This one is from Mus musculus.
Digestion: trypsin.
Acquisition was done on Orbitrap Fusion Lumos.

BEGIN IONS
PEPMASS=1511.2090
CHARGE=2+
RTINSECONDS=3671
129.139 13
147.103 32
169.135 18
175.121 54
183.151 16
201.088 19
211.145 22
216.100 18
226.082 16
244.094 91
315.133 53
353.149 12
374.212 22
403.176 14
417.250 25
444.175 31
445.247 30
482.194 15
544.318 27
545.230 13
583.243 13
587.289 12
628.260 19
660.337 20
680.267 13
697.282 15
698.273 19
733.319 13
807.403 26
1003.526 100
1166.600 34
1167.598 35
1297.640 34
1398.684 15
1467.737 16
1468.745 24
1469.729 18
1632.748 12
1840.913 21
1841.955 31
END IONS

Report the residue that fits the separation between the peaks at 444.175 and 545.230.
The interval measures 101.055 and matches threonine (T), residue mass 101.048.

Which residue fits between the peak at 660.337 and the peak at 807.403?
The gap is 147.066, which matches phenylalanine (F), residue mass 147.068.

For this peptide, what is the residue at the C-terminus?
That is arginine (R).

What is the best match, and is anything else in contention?
NEAETTSMVSMPLYAVMYPVFNELER
Confidence in the match: confident, 99%

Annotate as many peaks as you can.
175.121  y1
417.250  y3
660.337  y5
807.403  y6
1003.526  y8
1166.600  y9
1297.640  y10
1467.737  y12
1840.913  y15
244.094  b2
315.133  b3
444.175  b4
545.230  b5
733.319  b7
226.082  b2-H2O
628.260  b6-H2O
216.100  a2
183.151  int. PL-CO
201.088  int. EA
211.145  int. PL
374.212  int. PLY
445.247  int. PLYA
544.318  int. PLYAV
587.289  int. PVFNE
1167.598  y9 iso1
1468.745  y12 iso1

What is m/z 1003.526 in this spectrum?
The ion y8 gives the peak at m/z 1003.526; it corresponds to the last 8 residues (PVFNELER), charge 1+.

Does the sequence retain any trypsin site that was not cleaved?
None were missed.

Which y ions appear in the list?
y1, y3, y5, y6, y8, y9, y10, y12 and y15.

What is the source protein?
Programmed cell death protein 10 (Pdcd10, Q8VE70), residues 10 to 35.